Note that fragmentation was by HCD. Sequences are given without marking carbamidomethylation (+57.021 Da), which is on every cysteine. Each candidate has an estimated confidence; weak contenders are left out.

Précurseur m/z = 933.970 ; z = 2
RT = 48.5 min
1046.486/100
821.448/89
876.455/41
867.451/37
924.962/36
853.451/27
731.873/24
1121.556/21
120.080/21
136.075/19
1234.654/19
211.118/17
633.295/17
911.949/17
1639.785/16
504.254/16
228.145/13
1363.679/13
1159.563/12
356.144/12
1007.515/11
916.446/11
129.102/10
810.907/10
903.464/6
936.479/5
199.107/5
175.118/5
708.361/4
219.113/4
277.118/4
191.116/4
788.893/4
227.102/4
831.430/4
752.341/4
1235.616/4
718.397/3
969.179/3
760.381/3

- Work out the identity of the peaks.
  708.36 y6; 821.45 y7; 936.48 y8; 1007.52 y9; 1121.56 y10; 1234.65 y11; 1363.68 y12; 1639.79 y14; 228.15 b2; 504.25 b4; 633.30 b5; 1046.49 b9; 1159.56 b10; 731.87 b12^2+; 760.38 b13^2+; 810.91 b14^2+; 867.45 b15^2+; 211.12 b2-NH3; 924.96 p-H2O^2+; 277.12 internal FE; 120.08 Imm-F

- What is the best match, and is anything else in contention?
  ARFEELNADLFRGTLD
Confidence: secure, 99%

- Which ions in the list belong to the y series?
  y6, y7, y8, y9, y10, y11, y12 and y14.

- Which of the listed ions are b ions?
  b2, b4, b5, b9, b10, b12, b13, b14 and b15.

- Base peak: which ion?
  At m/z 1046.486 the ion is b9, which denotes the first 9 residues (ARFEELNAD), charge 1+.